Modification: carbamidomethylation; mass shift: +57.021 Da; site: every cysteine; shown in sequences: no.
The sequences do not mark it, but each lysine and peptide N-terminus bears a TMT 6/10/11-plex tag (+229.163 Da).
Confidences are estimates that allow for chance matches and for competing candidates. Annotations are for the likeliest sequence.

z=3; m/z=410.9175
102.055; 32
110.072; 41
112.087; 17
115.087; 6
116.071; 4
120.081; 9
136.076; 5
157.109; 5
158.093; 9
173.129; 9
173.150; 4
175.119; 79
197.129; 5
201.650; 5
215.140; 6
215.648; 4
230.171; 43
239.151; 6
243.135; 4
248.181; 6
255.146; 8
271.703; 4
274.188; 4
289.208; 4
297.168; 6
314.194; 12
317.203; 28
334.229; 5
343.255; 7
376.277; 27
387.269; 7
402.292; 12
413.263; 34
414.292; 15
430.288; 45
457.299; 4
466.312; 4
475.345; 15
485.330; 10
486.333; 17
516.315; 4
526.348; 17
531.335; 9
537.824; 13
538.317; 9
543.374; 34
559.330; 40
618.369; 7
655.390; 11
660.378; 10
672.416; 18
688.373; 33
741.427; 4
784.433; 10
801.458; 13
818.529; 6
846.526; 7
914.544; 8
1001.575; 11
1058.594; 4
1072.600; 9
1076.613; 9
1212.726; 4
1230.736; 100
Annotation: 175.119 y1; 215.648 y3²⁺; 543.374 y4; 672.416 y5; 914.544 y7; 317.203 b1; 430.288 b2; 559.330 b3; 688.373 b4; 801.458 b5; 157.109 y1-H2O; 158.093 y1-NH3; 314.194 y2-NH3; 413.263 y3-NH3; 526.348 y4-NH3; 655.390 y5-NH3; 784.433 y6-NH3; 289.208 a1; 402.292 a2; 531.335 a3; 660.378 a4; 1230.736 precursor; 215.140 int(IE-CO); 243.135 int(IE); 102.055 immonium E; 112.087 immonium R-NH3; 230.171 tag ion
Peptide: SIEEIVRR, probability 0.99
PTMs: only the fixed ones
Elemental formula: C50[13C]4H96N15[15N]O16
Theoretical neutral mass: 1229.7295 Da
Source protein: Flap endonuclease 1 (FEN1, P39748)
Species: Homo sapiens
Order taken from the database: V6-R7

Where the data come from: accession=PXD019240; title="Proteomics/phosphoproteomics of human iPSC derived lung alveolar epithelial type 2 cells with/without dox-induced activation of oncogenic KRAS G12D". Source organism: Homo sapiens. Recorded for this sample: strain: iPSC line with NKX2-1 GFP and SFTPC tdTomato reporters; material: iPSC-derived alveolar epithelial type 2 cells; genotype: doxycycline-inducible KRAS G12D in AAVS1; extract: whole proteome; tmt mix: doxycycline vs vehicle. Peptides were produced with trypsin as the protease. Spectra were acquired on Q Exactive HF-X. Where isotope peaks gave a fragment's charge, it was converted to its singly charged m/z.